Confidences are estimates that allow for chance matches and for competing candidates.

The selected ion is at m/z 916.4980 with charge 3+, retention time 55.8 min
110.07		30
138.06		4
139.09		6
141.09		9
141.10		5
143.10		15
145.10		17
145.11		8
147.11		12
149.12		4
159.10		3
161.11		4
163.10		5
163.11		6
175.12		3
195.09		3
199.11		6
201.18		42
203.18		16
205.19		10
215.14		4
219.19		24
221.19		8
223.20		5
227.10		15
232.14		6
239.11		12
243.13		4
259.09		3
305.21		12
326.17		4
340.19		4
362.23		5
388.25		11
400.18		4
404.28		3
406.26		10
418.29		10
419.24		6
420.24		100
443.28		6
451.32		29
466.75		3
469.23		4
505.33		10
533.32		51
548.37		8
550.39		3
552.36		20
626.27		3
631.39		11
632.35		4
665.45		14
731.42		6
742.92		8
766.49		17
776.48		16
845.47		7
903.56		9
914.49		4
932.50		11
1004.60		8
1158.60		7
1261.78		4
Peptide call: (itraq8)-DIPTNSPELEETLTHTITK(itraq8)
Reliability: very high, 99%
Monoisotopic mass: 2746.4850 Da; Error: -4.7 ppm; Bond coverage: 12 of 18; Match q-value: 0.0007; From protein: Kininogen-1 (KNG1, P01042); Residues the ladder does not order: P3-T4, P7-E8, L9-L13
Ion assignments: 420.24 b1, 533.32 b2, 110.07 immonium H, 451.32 y1, 552.36 y2, 766.49 y4, 227.10 internal PE, 665.45 y3, 239.11 internal TH, 932.50 b6, 505.33 a2, 903.56 y5, 1004.60 y6, 1158.60 b8, 845.47 b5, 443.28 y5-H2O(2+), 731.42 b4, 199.11 internal PT, 400.18 internal PTNS, 914.49 b6-H2O, 243.13 internal EL, 215.14 internal TL, 469.23 internal PELE, 259.09 internal EE, 626.27 internal PTNSPE

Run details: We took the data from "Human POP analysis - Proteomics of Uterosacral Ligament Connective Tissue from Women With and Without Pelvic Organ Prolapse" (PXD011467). Sampled organism(s): Homo sapiens. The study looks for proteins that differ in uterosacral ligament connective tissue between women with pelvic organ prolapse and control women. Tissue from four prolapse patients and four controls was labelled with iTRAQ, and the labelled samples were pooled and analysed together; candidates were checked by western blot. Recorded for this sample: material: uterosacral ligament connective tissue. Digestion: trypsin. What were the spectra measured on? Q Exactive.